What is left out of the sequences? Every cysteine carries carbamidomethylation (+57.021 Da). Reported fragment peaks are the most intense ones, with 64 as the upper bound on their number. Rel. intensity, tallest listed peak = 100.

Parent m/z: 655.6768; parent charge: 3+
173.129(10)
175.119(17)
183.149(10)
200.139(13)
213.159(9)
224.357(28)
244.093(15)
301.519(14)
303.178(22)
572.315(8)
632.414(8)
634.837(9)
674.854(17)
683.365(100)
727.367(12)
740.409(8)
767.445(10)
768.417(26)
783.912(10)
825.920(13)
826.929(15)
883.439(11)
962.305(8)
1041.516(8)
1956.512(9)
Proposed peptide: AKDDGIPPAAAADRIAEQR
Confidence in the match: 90%
Mods: none | Calculated monoisotopic mass: 1964.0076 Da | Mass error: +0.5 ppm | Cleavages seen: 7 of 18 | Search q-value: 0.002 | Protein match: Valine dehydrogenase (OGH68_17450, A0ABY6IAU2) | Protein positions: 338-356 | Protein's organism: Streptomyces peucetius | Precursor neutral mass: 1964.009 Da | Residues whose order the peaks leave open: A1-K2, G5-I6, P8-E17
Fragment annotation:
- 175.119: y1
- 303.178: y2
- 634.837: y12 2+
- 683.365: y13 2+
- 768.417: y15 2+
- 825.920: y16 2+
- 883.439: y17 2+
- 200.139: b2
- 674.854: y13-NH3 2+

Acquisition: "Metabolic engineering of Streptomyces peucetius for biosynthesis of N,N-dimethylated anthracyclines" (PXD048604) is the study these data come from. Material from Streptomyces peucetius subsp. caesius was analysed. Biomass lysed in SDS buffer, chloroform-methanol precipitation, RapiGest, DTT/iodoacetamide, trypsin digestion, StageTip C18 desalting; nanoLC (HSS T3 C18) on Q Exactive HF, positive DDA, MaxQuant LFQ. Proteolysis: trypsin. Instrument used: Q Exactive HF. Fragmentation used: HCD.